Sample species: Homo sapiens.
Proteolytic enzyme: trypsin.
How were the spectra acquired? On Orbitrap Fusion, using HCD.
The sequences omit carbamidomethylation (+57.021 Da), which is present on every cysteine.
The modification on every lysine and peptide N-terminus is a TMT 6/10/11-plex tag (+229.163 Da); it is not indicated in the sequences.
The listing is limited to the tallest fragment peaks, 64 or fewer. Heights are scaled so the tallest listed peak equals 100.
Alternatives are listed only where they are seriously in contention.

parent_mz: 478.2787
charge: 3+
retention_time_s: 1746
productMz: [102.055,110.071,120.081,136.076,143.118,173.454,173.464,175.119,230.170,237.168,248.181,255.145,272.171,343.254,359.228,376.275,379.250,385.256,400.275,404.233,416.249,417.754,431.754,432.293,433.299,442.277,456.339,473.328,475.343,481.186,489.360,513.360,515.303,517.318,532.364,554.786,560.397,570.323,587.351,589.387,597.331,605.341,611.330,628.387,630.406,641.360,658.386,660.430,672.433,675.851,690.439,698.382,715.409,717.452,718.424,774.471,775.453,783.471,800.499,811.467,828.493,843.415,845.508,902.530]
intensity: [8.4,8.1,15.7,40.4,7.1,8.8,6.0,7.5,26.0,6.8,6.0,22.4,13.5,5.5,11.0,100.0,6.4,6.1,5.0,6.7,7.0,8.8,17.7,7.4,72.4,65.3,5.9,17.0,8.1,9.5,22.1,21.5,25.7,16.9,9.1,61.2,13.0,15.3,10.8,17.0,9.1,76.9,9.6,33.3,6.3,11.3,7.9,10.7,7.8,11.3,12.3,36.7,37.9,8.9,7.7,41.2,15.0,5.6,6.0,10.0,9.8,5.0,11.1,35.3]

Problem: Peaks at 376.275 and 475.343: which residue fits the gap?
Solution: The spacing of 99.068 matches valine (V), whose residue mass is 99.068.

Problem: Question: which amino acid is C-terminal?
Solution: Lysine, K.

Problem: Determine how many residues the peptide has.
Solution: The peptide has 8 residues.

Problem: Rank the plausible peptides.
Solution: LM[+15.9949]PQDQVK
Assignment confidence: 0.95

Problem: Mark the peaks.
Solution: y1 376.275, y2 475.343, y4 718.424, b1 343.254, b3 587.351, b4 715.409, y5-18 828.493, b4-17 698.382, cleaved tag 230.170

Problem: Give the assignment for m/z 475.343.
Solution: The peak at m/z 475.343 is assigned to y2, which represents the last 2 residues (VK), charge 1+.

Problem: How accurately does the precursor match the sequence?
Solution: Calculation gives m/z 478.2793, hence an error of -1.3 ppm.